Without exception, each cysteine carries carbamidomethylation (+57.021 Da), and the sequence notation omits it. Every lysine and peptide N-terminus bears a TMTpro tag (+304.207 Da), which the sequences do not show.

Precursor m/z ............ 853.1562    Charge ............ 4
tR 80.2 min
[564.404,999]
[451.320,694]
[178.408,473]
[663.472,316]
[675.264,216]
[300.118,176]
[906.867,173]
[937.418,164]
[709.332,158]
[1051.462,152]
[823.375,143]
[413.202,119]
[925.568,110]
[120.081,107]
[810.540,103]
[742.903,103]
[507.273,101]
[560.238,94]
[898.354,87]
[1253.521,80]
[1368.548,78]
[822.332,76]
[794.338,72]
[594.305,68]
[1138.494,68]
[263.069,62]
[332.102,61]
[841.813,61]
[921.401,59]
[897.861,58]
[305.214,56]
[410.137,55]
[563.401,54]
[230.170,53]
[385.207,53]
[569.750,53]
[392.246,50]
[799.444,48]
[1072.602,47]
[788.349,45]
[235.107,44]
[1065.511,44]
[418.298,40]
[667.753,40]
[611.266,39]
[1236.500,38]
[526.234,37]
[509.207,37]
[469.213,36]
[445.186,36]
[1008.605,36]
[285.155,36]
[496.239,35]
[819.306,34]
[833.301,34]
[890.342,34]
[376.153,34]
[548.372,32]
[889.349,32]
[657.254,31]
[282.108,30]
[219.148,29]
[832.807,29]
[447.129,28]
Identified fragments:
mz,ion
451.320,y1 +K
564.404,y2 +L
663.472,y3 +V
810.540,y4 +F
925.568,y5 +D
1072.602,y6 +M[+15.9949]
742.903,y10^2+
799.444,y11^2+ +L
392.246,b1 +S
507.273,b2 +D
594.305,b3 +S
709.332,b4 +D
823.375,b5 +N
937.418,b6 +N
1051.462,b7 +N
1138.494,b8 +S
1253.521,b9 +D
1368.548,b10 +D
1008.605,y6-CH4SO
1236.500,b9-NH3
263.069,int M[+15.9949]D
282.108,int PSD-H2O
285.155,int GNI
300.118,int PSD
332.102,int CGN
376.153,int DIM[+15.9949]
410.137,int M[+15.9949]DF
413.202,int LPSD
445.186,int CGNI
447.129,int DCGN
509.207,int M[+15.9949]DFV
560.238,int PSDIM[+15.9949]
675.264,int PSDIM[+15.9949]D
120.081,imm. F
305.214,tag ion
Best match: SDSDNNNSDDCGNILPSDIM[+15.9949]DFVLK [99%]
PTMs: oxidation on M20
Formula: C129[13C]14H227N33[15N]4O54S2
Theoretical neutral mass: 3408.5947 Da
Mass error: +0.3 ppm
Intensity explained: 71%
Cleavages seen: 18 of 24
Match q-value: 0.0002
Protein match: Histone-lysine N-methyltransferase 2A (KMT2A, Q03164)

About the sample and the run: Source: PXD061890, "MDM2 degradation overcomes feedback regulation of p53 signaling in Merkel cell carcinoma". The sample comes from Homo sapiens. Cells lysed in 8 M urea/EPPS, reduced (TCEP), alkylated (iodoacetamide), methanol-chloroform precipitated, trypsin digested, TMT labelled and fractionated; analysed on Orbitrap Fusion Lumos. The proteins were cleaved with trypsin. Instrument: Orbitrap Fusion Lumos; fragmentation: HCD.